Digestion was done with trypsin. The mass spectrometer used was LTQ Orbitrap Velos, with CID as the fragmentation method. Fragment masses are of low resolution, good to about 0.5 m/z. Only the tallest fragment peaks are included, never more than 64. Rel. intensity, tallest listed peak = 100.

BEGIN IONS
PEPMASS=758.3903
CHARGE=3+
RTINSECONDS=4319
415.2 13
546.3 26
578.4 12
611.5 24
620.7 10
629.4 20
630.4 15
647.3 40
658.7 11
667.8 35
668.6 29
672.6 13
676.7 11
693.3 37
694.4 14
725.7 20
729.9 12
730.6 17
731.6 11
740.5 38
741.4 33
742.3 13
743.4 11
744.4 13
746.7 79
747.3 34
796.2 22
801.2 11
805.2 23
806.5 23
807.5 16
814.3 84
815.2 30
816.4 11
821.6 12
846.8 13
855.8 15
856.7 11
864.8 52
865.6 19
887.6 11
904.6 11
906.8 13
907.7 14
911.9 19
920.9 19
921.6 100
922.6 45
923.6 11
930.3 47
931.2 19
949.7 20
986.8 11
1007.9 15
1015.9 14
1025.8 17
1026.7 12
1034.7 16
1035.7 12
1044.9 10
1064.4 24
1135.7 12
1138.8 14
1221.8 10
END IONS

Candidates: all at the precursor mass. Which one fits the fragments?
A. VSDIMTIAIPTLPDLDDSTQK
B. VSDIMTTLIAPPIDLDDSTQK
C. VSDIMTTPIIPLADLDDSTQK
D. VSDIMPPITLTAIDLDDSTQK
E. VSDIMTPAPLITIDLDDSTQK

E

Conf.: near certain, 99%
Peaks accounted for: 415.2 -> b4, 546.3 -> b5, 578.4 -> y5, 611.5 -> b12-H2O^2+, 620.7 -> b12^2+, 629.4 -> b6-H2O, 647.3 -> b6, 667.8 -> b13-H2O^2+, 693.3 -> y6, 694.4 -> y6 M+1, 729.9 -> y13^2+, 744.4 -> b7, 806.5 -> y7, 814.3 -> y15^2+, 864.8 -> y16^2+, 921.6 -> y8, 922.6 -> y8 M+1, 930.3 -> y17^2+, 949.7 -> b18^2+, 986.8 -> y18^2+, 1034.7 -> y9, 1035.7 -> y9 M+1, 1135.7 -> y10, 1138.8 -> b11